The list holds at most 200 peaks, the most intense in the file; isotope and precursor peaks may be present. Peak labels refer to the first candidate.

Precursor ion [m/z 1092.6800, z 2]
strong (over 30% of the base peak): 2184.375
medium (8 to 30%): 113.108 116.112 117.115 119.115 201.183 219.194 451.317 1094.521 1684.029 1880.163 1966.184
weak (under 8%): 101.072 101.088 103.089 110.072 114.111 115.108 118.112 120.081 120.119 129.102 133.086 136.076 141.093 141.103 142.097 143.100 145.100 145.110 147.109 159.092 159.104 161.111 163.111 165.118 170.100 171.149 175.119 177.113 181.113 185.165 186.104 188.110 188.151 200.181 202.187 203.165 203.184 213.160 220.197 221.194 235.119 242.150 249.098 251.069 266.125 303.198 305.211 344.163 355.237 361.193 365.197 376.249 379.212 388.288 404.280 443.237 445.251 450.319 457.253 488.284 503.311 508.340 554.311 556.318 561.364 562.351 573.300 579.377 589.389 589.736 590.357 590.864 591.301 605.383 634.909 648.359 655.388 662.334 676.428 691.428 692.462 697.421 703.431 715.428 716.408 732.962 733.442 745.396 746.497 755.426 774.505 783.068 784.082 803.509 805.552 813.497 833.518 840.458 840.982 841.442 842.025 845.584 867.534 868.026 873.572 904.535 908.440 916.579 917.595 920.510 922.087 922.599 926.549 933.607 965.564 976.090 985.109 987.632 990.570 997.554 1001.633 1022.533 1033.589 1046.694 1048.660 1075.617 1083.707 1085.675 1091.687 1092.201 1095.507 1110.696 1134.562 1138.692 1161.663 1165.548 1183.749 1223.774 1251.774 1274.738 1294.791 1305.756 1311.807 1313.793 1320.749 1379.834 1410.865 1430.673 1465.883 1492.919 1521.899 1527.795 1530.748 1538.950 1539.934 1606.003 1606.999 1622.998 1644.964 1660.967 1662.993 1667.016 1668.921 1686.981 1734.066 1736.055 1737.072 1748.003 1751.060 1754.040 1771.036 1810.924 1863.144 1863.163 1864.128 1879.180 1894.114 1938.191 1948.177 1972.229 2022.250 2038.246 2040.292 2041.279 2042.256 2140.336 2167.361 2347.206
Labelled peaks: 451.317 (y1 +K(itraq8)) | 579.377 (y2 +Q) | 692.462 (y3 +L) | 805.552 (y4 +L) | 933.607 (y5 +Q) | 1046.694 (y6 +I) | 1183.749 (y7 +H) | 1311.807 (y8 +Q) | 1410.865 (y9 +V) | 922.087 (y10++ +K(itraq8)) | 1972.229 (y11 +E) | 213.160 (b2 +VI) | 774.505 (b4 +EK(itraq8)) | 873.572 (b5 +V) | 1001.633 (b6 +Q) | 1138.692 (b7 +H) | 1251.774 (b8 +I) | 1379.834 (b9 +Q) | 1492.919 (b10 +L) | 1606.003 (b11 +L) | 803.509 (b11++) | 1734.066 (b12 +Q) | 867.534 (b12++) | 561.364 (y2-H2O) | 562.351 (y2-NH3) | 916.579 (y5-NH3) | 1294.791 (y8-NH3) | 185.165 (a2) | 1110.696 (a7) | 1223.774 (a8) | 2184.375 (prec) | 355.237 (internal IQL) | 365.197 (internal VQH) | 379.212 (internal QHI) | 101.072 (Imm-Q) | 110.072 (Imm-H) | 305.211 (intact tag) | 113.108 (tag reporter) | 114.111 (tag reporter) | 115.108 (tag reporter) | 116.112 (tag reporter) | 117.115 (tag reporter) | 118.112 (tag reporter) | 119.115 (tag reporter) | 120.119 (tag reporter) | 1606.999 (b11 isotope)
What it could be:
- VIEK(itraq8)VQHIQLLQK(itraq8), 99%
PTMs: an iTRAQ 8-plex tag on K4 and an iTRAQ 8-plex tag on K13 | Chemical formula: C86[13C]14H174N26[15N]2O25 | Monoisotopic mass: 2183.3615 Da | Explained intensity: 56% | Bonds covered: 11 of 12 | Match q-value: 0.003 | Source protein: Fibrinogen alpha chain (FGA, P02671) | Stretches of unproven order: V1-I2

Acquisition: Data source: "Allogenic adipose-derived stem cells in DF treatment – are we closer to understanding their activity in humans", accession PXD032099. The sample material stems from Homo sapiens. The peptides result from digestion with trypsin. The measurements were made on Q Exactive. Multiply charged fragments may be listed at their singly charged m/z, since the data were charge-deconvoluted.